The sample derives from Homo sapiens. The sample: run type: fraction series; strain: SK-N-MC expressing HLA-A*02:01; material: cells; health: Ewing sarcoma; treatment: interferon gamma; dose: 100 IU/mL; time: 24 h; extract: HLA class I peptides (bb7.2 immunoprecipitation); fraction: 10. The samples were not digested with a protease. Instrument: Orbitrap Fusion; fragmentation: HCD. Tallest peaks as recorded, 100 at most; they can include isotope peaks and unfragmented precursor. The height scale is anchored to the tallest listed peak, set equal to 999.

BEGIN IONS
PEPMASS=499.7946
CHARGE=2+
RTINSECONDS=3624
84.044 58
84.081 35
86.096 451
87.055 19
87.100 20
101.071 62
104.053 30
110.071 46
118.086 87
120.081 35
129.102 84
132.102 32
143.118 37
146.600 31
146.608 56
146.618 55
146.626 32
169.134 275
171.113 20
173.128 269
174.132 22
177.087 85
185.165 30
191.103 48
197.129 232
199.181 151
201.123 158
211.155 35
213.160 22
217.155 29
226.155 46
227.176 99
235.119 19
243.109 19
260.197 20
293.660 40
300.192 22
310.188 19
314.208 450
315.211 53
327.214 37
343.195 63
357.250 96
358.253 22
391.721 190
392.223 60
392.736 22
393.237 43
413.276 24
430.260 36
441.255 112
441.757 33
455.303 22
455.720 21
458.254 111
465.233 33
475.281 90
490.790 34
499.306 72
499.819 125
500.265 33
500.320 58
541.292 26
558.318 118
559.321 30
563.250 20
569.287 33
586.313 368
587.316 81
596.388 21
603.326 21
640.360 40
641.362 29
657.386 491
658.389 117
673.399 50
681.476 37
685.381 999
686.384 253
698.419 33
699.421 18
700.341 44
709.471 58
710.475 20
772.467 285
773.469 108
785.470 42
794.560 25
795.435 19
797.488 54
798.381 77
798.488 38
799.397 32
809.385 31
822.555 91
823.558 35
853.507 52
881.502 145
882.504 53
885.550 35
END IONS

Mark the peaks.
84.044 (immonium Q-NH3), 101.071 (immonium Q), 104.053 (immonium M), 118.086 (y1), 217.155 (y2), 293.660 (b5++), 310.188 (b3-NH3), 314.208 (y3), 315.211 (y3 isotope), 327.214 (b3), 343.195 (b6++), 391.721 (b7++), 392.223 (b7++ isotope), 413.276 (y4), 430.260 (a4), 441.255 (b8++), 441.757 (b8++ isotope), 458.254 (b4), 490.790 (prec-H2O++), 558.318 (a5), 559.321 (a5 isotope), 569.287 (b5-NH3), 586.313 (b5), 587.316 (b5 isotope), 657.386 (a6), 658.389 (a6 isotope), 685.381 (b6), 686.384 (b6 isotope), 853.507 (a8), 881.502 (b8), 882.504 (b8 isotope)

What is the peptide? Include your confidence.
RVAMQVPVV
Confidence: 0.99
Looks chimeric with: SLVNQVPKI [z=2] - 132.102 (y1), 201.123 (b2), 260.197 (y2), 300.192 (b3), 357.250 (y3), 641.362 (b6), 698.419 (y6), 797.488 (y7)